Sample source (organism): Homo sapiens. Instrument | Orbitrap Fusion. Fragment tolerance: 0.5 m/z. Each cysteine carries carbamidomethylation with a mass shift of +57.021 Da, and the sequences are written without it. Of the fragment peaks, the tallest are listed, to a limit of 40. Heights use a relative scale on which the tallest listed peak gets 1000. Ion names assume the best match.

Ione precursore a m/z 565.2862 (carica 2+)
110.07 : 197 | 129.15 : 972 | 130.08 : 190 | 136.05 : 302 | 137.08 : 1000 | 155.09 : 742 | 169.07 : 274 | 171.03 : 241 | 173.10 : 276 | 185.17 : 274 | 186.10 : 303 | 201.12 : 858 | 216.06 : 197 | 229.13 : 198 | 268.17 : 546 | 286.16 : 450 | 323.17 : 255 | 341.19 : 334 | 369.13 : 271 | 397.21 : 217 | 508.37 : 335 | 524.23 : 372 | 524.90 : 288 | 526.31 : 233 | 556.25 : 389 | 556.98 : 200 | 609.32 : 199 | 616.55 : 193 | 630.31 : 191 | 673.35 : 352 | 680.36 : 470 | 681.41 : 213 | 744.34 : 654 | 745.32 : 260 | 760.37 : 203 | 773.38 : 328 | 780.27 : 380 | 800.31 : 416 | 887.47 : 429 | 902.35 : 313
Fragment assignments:
* 137.08 = y1-18
* 155.09 = y1
* 744.34 = y6
* 268.17 = y2
* 556.25 = precursor-18^2
* 673.35 = y5
* 186.10 = b2
* 169.07 = b2-17
* 369.13 = b4-17
* 745.32 = y6 iso1
* 526.31 = y4
* 397.21 = y3
Top candidate: QGSLAM(+15.99)EELK(+8.01) (very high, 99%)
PTMs: oxidation on M6 and a heavy SILAC label on K10 | Elemental formula: C40[13C]6H80N10[15N]2O18S | Share of listed intensity explained: 36% | Bonds covered: 7 of 9 | Protein match: Leukosialin (SPN, P16150) | Protein positions: 353-362 | Protein's organism: Homo sapiens | Neutral mass: 1128.558 Da | Stretches of unproven order: Q1-G2, S3-L4